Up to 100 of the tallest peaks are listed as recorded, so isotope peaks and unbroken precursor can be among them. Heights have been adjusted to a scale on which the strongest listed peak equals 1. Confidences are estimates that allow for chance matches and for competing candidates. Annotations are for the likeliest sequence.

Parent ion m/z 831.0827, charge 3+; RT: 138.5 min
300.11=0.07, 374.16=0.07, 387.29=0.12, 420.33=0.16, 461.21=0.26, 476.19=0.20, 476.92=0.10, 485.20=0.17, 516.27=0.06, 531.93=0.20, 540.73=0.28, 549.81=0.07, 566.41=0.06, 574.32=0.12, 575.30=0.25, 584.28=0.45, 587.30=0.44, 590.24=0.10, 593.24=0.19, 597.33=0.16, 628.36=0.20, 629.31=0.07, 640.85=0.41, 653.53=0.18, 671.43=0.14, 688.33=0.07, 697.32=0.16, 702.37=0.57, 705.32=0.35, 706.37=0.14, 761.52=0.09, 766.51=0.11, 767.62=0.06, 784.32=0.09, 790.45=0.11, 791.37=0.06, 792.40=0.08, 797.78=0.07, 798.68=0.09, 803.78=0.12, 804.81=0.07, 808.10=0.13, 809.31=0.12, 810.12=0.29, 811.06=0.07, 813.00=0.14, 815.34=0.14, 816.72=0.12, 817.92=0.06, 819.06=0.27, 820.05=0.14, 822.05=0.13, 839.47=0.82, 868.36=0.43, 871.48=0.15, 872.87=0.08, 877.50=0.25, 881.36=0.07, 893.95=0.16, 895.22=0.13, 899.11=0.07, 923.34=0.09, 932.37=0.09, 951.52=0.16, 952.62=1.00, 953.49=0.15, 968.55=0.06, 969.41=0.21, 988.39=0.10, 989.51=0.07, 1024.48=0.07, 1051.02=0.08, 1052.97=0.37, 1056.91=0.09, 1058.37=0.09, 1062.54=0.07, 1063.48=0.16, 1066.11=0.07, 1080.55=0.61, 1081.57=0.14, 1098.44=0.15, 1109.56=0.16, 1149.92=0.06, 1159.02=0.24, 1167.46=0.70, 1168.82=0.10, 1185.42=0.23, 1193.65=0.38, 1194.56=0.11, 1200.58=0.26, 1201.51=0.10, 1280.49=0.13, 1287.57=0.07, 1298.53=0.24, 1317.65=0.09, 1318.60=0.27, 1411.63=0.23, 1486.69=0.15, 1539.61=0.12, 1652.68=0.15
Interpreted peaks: 387.29 y3, 516.27 y4, 587.30 y5, 702.37 y6, 839.47 y7, 420.33 y7++, 952.62 y8, 476.92 y8++, 1080.55 y9, 540.73 y9++, 1193.65 y10, 597.33 y10++, 893.95 y15++, 951.52 y16++, 461.21 b2, 590.24 b3, 705.32 b4, 868.36 b5, 969.41 b6, 1098.44 b7, 549.81 b7++, 1185.42 b8, 1298.53 b9, 1411.63 b10, 1539.61 b11, 1652.68 b12, 988.39 b15++, 1052.97 b16++, 1109.56 b17++, 1159.02 b18++, 1062.54 y9-H2O, 531.93 y9-H2O++, 1167.46 b8-H2O, 640.85 b9-H2O++, 761.52 b11-H2O++, 697.32 y12++ or b10-H2O++, 953.49 y8 13C, 1081.57 y9 13C, 1194.56 y10 13C
Possible peptides:
- (+229.16)-C(+57.02)AEDYTESLLQLHDAEIVR, 99%
Modifications: a TMT 6/10/11-plex tag on the N-terminus and carbamidomethylation on C1
Mass error: -0.0 ppm
Matched intensity: 58%
Backbone bonds with an ion: 17 of 18
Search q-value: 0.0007
Protein match: Protein regulator of cytokinesis 1 (PRC1, O43663)
Precursor neutral mass: 2490.226 Da
Cleavage: one end was not made by the enzyme
Stretches of unproven order: C1-A2

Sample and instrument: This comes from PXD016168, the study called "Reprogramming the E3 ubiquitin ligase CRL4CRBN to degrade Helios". Biological source: Homo sapiens. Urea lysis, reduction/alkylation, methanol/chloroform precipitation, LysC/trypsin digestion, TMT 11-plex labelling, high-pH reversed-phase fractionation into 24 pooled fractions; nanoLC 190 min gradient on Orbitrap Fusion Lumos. Sample conditions: run type: fraction series; strain: Jurkat; material: cells; health: T-cell acute lymphoblastic leukemia cell line; time: 4 hours; tmt channels: vehicle (DMSO) x3, ALV1 1 µM, ALV2 1 µM; fraction: 5. The digest was prepared with trypsin. Fragmentation was carried out by CID, with Orbitrap Fusion Lumos as the instrument. Fragment tolerance: 0.5 m/z.